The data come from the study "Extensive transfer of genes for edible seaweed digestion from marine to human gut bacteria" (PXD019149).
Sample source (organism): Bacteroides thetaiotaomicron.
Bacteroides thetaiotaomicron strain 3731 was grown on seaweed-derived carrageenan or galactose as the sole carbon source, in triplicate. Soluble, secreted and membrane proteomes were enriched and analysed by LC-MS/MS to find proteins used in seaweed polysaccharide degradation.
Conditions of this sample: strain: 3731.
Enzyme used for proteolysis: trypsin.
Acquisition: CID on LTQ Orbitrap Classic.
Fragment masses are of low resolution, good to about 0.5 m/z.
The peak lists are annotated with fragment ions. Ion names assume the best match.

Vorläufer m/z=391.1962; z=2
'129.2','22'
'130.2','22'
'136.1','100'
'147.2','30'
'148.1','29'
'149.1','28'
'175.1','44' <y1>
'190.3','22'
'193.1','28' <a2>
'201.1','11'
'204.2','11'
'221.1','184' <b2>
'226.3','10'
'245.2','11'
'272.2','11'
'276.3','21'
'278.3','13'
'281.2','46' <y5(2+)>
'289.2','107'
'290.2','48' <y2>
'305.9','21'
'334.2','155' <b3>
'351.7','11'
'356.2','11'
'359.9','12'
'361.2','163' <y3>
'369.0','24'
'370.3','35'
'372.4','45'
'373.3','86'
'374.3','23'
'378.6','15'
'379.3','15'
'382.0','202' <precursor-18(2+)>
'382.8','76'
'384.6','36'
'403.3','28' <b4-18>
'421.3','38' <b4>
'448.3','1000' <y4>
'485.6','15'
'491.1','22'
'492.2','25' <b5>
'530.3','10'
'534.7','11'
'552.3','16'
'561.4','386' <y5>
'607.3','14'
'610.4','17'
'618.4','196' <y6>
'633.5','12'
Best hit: YGISADR (99%)
Formula: C33H52N10O12
Monoisotopic mass: 780.3766 Da
Precursor error: +1.6 ppm
Cleavages seen: 6 of 6
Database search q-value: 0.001